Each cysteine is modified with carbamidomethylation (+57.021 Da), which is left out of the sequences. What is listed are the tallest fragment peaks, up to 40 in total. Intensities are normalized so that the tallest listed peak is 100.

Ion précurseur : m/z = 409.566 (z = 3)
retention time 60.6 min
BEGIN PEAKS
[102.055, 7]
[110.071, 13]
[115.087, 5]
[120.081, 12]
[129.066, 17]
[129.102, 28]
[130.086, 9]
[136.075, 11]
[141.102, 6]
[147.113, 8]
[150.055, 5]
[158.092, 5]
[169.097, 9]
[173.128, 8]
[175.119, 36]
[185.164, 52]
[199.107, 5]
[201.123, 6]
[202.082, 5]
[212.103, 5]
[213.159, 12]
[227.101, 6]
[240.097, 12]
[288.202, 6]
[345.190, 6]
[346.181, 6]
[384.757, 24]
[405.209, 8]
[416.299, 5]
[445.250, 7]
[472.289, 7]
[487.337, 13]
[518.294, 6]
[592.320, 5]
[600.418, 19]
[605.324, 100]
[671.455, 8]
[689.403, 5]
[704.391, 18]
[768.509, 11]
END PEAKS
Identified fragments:
| m/z | ion |
|---|---|
| 102.06 | a1 |
| 158.09 | y1-17 |
| 175.12 | y1 |
| 240.10 | b2-18 |
| 384.76 | y7^2 |
| 416.30 | y3 |
| 487.34 | y4 |
| 600.42 | y5 |
| 671.46 | y6 |
| 768.51 | y7 |
Candidate: EQSNPALAIKR
Confidence in the match: almost certain
Alternative assignments: none in contention
Share of listed intensity explained: 26%
Cleavages seen: 6 of 10
Taxon: Homo sapiens
Residues whose order the peaks leave open: E1-N4, I9-K10

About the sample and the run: The sample derives from Homo sapiens. The sample: material: cell line; strain: OVCA433. Digestion enzyme: trypsin. Fragmentation used: HCD.